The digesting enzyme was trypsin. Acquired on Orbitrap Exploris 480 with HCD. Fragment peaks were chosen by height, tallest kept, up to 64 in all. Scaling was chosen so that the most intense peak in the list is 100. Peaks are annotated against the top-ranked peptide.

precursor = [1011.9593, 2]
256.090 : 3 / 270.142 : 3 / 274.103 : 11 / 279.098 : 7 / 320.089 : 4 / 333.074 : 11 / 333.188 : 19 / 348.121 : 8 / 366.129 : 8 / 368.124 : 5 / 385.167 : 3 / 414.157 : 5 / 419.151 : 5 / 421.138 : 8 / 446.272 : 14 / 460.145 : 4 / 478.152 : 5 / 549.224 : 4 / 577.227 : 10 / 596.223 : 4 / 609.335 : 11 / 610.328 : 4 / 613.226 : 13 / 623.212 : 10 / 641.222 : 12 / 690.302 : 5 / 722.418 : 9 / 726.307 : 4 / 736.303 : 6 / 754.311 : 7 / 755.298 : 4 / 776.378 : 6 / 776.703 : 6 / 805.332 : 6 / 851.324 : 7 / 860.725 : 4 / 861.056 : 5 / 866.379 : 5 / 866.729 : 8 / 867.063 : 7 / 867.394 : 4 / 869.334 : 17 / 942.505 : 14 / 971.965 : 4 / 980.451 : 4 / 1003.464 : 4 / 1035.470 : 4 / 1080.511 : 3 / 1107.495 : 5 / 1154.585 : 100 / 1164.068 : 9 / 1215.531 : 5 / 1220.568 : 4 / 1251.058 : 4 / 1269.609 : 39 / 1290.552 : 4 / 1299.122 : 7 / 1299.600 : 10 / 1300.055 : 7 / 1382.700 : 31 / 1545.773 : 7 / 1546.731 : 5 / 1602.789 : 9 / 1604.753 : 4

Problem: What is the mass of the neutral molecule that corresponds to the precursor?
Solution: 2021.904 Da, calculated as (m/z − 1.00728) × 2.

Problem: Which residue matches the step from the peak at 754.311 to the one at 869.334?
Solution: Measured gap 115.023 versus residue mass 115.027: a match to aspartate (D).

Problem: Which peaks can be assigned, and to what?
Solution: b3-H2O at 256.090, b3 at 274.103, internal-GDM(ox) at 320.089, y3 at 333.188, internal-M(ox)GY at 368.124, b4 at 421.138, y4 at 446.272, b5-H2O at 460.145, b6-CH4SO at 577.227, y5 at 609.335, a6 at 613.226, b6-H2O at 623.212, b6 at 641.222, y6 at 722.418, a7 at 726.307, b7-H2O at 736.303, b7 at 754.311, b8-CH4SO at 805.332, b8-H2O at 851.324, b8 at 869.334, y8 at 942.505, y10 at 1154.585, y11 at 1269.609, y12 at 1382.700, y14 at 1602.789

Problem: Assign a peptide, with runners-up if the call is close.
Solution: TGDM(ox)GYLDPDGYLYITGR 99%

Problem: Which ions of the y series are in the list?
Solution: y3, y4, y5, y6, y8, y10, y11, y12 and y14.

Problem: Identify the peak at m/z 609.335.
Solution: For m/z 609.335, the assignment is y5: the last 5 residues (YITGR), charge 1+.